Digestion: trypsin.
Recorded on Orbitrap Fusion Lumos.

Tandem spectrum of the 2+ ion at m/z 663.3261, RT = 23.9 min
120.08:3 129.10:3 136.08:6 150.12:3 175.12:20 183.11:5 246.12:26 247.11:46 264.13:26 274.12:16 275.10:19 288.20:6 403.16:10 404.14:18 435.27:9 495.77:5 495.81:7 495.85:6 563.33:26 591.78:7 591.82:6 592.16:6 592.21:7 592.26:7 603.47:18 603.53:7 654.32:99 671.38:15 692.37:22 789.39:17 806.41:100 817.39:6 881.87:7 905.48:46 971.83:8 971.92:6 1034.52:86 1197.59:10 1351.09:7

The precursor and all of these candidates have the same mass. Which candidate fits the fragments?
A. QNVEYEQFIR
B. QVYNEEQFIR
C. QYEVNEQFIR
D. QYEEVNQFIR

C
Matched ions (b and y): 6 for A, 6 for B, 9 for C and 7 for D.

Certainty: very strong, 99%
Assigned peaks:
120.08	imm F
136.08	imm Y
175.12	y(1)
264.13	a(2)
274.12	b(2)-H2O
275.10	b(2)-NH3
288.20	y(2)
403.16	b(3)-H2O
404.14	b(3)-NH3
435.27	y(3)
563.33	y(4)
654.32	parent-H2O^2
692.37	y(5)
789.39	y(6)-NH3
806.41	y(6)
905.48	y(7)
1034.52	y(8)
1197.59	y(9)